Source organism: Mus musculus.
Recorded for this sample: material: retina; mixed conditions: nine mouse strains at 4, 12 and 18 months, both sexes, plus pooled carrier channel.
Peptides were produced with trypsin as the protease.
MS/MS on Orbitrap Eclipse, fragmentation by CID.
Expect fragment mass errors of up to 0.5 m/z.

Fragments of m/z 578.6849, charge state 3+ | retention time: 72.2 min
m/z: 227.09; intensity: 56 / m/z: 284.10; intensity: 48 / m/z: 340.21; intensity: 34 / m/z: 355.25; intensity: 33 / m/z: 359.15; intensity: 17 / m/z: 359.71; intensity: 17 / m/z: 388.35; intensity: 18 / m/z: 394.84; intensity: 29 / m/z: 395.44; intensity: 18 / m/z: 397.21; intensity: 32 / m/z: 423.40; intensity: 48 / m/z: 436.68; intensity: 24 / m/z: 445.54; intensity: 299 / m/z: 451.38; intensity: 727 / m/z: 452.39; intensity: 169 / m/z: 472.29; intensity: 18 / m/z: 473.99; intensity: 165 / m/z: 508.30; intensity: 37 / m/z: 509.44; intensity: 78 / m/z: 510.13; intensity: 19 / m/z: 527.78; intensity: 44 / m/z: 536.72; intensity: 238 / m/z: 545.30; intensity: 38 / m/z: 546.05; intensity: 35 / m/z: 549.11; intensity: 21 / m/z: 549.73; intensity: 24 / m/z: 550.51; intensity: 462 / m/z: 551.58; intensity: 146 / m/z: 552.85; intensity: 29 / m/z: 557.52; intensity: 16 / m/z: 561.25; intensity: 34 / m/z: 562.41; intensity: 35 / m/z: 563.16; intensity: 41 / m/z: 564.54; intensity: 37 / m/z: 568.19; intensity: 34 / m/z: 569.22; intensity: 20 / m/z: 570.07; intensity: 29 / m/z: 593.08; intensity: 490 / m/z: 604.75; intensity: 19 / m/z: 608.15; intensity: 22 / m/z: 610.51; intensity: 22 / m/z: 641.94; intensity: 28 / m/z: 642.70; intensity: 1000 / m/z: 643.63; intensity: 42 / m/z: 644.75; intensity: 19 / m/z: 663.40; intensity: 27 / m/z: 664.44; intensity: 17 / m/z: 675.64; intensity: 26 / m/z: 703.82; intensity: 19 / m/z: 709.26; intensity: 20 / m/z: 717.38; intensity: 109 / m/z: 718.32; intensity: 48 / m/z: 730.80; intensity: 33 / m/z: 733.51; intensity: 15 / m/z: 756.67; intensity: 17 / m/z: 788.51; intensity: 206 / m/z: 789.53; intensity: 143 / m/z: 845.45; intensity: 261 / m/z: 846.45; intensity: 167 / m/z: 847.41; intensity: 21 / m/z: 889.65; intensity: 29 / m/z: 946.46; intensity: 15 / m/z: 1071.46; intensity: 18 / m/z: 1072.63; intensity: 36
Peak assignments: y1 +K[TMTpro] at 451.38, y2 +V at 550.51, y3 +L at 663.40, y5 +PE at 889.65, y5^2 at 445.54, y6^2 +G at 473.99, y7^2 +A at 509.44, b4 at 717.38, b5 +A at 788.51, b5^2 at 394.84, b6 +G at 845.45, b6^2 at 423.40, b8^2 +PE at 536.72, b9^2 +L at 593.08, b10^2 +V at 642.70, y1 M+1 at 452.39, y2 M+1 at 551.58, b4 M+1 at 718.32, b6 M+1 at 846.45
ID: [TMTpro]-NQGLAGPELVK[TMTpro]
Match confidence: very strong
Modified residues: a TMTpro tag on the N-terminus and a TMTpro tag on K11; Mass error: -0.2 ppm; Explained intensity: 78%; Bonds covered: 6 of 10; Neutral mass: 1733.033 Da; Order not shown by the fragments: N1-L4, P7-E8